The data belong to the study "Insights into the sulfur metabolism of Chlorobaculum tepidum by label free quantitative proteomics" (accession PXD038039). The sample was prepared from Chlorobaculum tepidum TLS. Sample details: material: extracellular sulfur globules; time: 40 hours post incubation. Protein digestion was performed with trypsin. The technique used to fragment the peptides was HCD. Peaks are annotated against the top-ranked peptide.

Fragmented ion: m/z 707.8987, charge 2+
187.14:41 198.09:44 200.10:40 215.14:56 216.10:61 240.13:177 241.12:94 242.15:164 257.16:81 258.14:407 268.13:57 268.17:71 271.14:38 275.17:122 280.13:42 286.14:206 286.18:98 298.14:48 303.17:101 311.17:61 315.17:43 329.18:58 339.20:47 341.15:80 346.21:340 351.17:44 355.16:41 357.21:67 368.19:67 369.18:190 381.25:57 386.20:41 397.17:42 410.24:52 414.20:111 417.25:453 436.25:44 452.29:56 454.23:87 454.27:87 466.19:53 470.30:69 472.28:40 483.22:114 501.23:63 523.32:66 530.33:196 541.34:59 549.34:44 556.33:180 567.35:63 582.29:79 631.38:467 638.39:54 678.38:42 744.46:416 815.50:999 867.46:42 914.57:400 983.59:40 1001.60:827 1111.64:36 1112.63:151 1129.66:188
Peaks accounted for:
ion	m/z
internal-LT-CO	187.14
internal-QS-H2O	198.09
internal-AQ	200.10
internal-LT	215.14
internal-QS	216.10
internal-LQ	242.15
y2-H2O	257.16
a3	258.14
b3-H2O	268.13
internal-ALT-H2O	268.17
internal-AAQ	271.14
y2	275.17
b3	286.14
internal-ALT	286.18
internal-QSV	315.17
y3-NH3	329.18
y3	346.21
internal-TIAA	357.21
a4	386.20
b4-NH3	397.17
b4	414.20
y4	417.25
b5-H2O	483.22
b5	501.23
y5	530.33
y11-H2O++	556.33
b6-H2O	582.29
y6	631.38
y7	744.46
y8	815.50
b9-H2O	867.46
y9	914.57
y10-H2O	983.59
y10	1001.60
y11-H2O	1111.64
y11-NH3	1112.63
y11	1129.66
Ranking:
* N[Deamidated]GLQSVALTIAAQK, 95%
Mods: deamidation on N1
Precursor mass error: +0.1 ppm
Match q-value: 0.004
Species: Chlorobaculum tepidum
Precursor neutral mass: 1413.783 Da